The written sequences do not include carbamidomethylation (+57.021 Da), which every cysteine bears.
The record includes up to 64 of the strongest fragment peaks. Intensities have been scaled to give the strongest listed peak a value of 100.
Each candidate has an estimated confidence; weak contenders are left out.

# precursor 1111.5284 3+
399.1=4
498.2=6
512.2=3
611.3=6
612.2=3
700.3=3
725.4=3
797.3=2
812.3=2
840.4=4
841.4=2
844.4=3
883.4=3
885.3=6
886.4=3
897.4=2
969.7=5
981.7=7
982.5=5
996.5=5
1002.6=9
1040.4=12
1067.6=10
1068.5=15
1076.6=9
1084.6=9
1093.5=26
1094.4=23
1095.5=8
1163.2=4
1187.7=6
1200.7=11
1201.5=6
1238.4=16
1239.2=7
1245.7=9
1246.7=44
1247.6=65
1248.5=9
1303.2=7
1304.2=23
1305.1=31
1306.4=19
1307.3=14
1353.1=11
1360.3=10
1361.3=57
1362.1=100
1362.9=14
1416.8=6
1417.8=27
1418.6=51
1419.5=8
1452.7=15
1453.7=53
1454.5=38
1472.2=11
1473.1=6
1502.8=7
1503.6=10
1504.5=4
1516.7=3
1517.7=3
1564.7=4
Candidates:
* VDIVAINDPFIDLNYM[Oxidation]VYMFQYDSTHGK[Label:13C(6)15N(2)] (confidence 45%)
* VDIVAINDPFIDLNYMVYM[Oxidation]FQYDSTHGK[Label:13C(6)15N(2)] (confidence 40%)
Protein match: Glyceraldehyde-3-phosphate dehydrogenase (GAPDH, P04406); Protein positions: 28-55; Organism: Homo sapiens; Observed mass: 3331.563 Da
Assignments (first sequence): 1362.1 -> y22++, 1453.7 -> y24++, 1418.6 -> y23++, 1246.7 -> y20++, 1238.4 -> y20-H2O++ or y20-NH3++, 1068.5 -> y17++, 1040.4 -> y26+++, 1353.1 -> y22-NH3++ or y22-H2O++, 1503.6 -> y25++, 1067.6 -> b10-NH3, 1084.6 -> b10, 498.2 -> b5, 969.7 -> y24+++, 840.4 -> b8, 725.4 -> b7, 797.3 -> y7-H2O, 897.4 -> y14++, 841.4 -> b8 iso1

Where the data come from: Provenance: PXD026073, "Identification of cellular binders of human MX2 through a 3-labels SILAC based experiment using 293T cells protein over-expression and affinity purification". The origin of the sample is Homo sapiens. Recorded for this sample: strain: 293T; material: cell lysate; extract: streptavidin affinity purification. The sample was digested using trypsin. The instrument was LTQ Orbitrap Velos. MS2 resolution: low (0.5 m/z tolerance).